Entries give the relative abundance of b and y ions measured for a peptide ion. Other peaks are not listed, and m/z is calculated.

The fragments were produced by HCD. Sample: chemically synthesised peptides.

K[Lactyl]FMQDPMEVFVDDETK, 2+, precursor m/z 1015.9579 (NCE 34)
147.113	98	y1
248.160	259	y2
348.192	999	b2
377.203	71	y3
479.232	641	b3
492.230	247	y4
607.257	410	y5
706.325	350	y6
722.318	89	b5
819.371	66	b6
853.394	628	y7
952.462	244	y8
1079.454	31	b8
1081.505	160	y9
1212.545	65	y10
1309.598	740	y11
1424.625	175	y12
1683.724	45	y14
1830.792	20	y15

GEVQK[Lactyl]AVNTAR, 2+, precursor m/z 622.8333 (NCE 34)
175.119	319	y1
187.071	383	b2
246.156	55	y2
286.140	166	b3
347.204	79	y3
414.198	34	b4
461.247	363	y4
480.267	29	y8++
529.801	20	y9++
560.315	426	y5
614.314	88	b5
631.352	999	y6
685.352	30	b6
831.468	896	y7
959.527	590	y8
1058.595	129	y9

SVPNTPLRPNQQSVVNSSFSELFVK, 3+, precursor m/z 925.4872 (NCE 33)
147.113	405	y1
187.108	356	b2
197.128	82	y3++
246.181	260	y2
393.250	413	y3
506.334	312	y4
635.376	120	y5
666.855	247	b12++
722.408	269	y6
869.477	284	y7
956.509	362	y8
1033.537	114	y18++
1043.541	561	y9
1138.605	802	y20++
1157.584	999	y10
1189.129	364	y21++
1246.151	210	y22++
1256.652	783	y11
1294.677	512	y23++
1332.702	360	b12
1355.721	263	y12
1442.753	241	y13

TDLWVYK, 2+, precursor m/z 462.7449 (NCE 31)
147.113	999	y1
217.082	564	b2
310.176	290	y2
354.708	3	y5++
409.245	140	y3
412.221	15	y6++
516.245	24	b4
595.324	117	y4
708.408	251	y5
778.377	23	b6
823.435	20	y6

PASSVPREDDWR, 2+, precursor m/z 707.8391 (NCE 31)
169.097	715	b2
175.119	402	y1
256.129	308	b3
343.161	295	b4
438.702	13	y6++
476.225	12	y3
536.762	128	y8++
539.282	134	b6
580.278	103	y9++
623.794	37	y10++
876.396	484	y6
1072.517	999	y8
1159.549	201	y9
1240.559	18	b11
1246.581	501	y10
1317.618	161	y11

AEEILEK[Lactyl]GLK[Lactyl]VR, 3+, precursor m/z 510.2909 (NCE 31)
175.119	231	y1
201.087	464	b2
237.655	35	y3++
274.187	279	y2
294.197	33	y4++
322.708	28	y5++
330.130	358	b3
422.766	206	y6++
443.214	303	b4
471.743	1	b8++
474.303	489	y3
487.287	29	y7++
543.830	30	y8++
556.298	101	b5
587.388	184	y4
600.372	5	y9++
644.409	999	y5
677.877	1	b11++
685.340	59	b6
844.525	190	y6
885.456	6	b7
942.478	23	b8
973.568	95	y7
1055.562	15	b9
1086.652	53	y8
1199.736	1	y9
1255.678	1	b10

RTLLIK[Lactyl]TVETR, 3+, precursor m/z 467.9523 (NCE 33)
175.119	286	y1
186.124	6	b3++
252.642	8	y4++
258.156	27	b2
276.167	436	y2
371.240	270	b3
403.224	30	y6++
405.209	304	y3
449.790	13	b7++
484.324	801	b4
504.278	360	y4
597.408	541	b5
605.325	999	y5
797.524	101	b6
805.441	390	y6
898.572	33	b7
918.525	48	y7

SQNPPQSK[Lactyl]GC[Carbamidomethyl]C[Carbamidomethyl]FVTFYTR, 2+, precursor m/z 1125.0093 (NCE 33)
175.119	72	y1
216.098	168	b2
276.167	68	y2
330.141	65	b3
427.194	12	b4
439.230	130	y3
524.246	7	b5
586.298	98	y4
652.305	8	b6
687.346	215	y5
739.337	13	b7
786.414	77	y6
911.916	25	y14++
933.483	56	y7
939.453	15	b8
960.443	53	y15++
996.474	6	b9
1017.464	999	y16++
2033.921	53	y16

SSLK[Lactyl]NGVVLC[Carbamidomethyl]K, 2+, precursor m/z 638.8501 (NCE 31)
147.113	999	y1
175.071	524	b2
288.155	208	b3
307.143	36	y2
330.172	29	b6++
420.228	15	y3
488.271	335	b4
551.818	47	y9++
602.314	63	b5
659.336	87	b6
675.386	236	y6
758.404	77	b7
789.429	11	y7
857.473	46	b8